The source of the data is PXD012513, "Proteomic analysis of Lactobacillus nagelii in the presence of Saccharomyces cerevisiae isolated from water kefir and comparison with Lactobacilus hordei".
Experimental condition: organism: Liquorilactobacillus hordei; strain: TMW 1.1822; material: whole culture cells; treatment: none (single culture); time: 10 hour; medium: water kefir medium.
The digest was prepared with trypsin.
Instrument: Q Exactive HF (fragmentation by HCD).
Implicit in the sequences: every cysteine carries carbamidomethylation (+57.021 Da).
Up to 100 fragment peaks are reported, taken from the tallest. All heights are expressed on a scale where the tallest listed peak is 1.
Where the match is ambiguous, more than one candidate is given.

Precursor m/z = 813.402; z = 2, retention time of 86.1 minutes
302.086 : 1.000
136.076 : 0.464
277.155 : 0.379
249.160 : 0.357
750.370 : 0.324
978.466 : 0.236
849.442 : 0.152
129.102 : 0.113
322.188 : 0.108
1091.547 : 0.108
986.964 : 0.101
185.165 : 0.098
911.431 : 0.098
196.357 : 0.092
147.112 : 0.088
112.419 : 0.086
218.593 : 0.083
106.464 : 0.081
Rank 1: YLEELEVPVYDEK
Probability correct: 0.99
Could also be: nothing close
Modified residues: none | Calculated monoisotopic mass: 1624.7872 Da | Matched intensity: 56% | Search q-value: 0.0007 | Taxon: Liquorilactobacillus hordei
Peak assignments: 129.102: y1-H2O | 136.076: Imm-Y | 147.112: y1 | 249.160: a2 | 277.155: b2 | 750.370: y6 | 849.442: y7 | 978.466: y8 | 1091.547: y9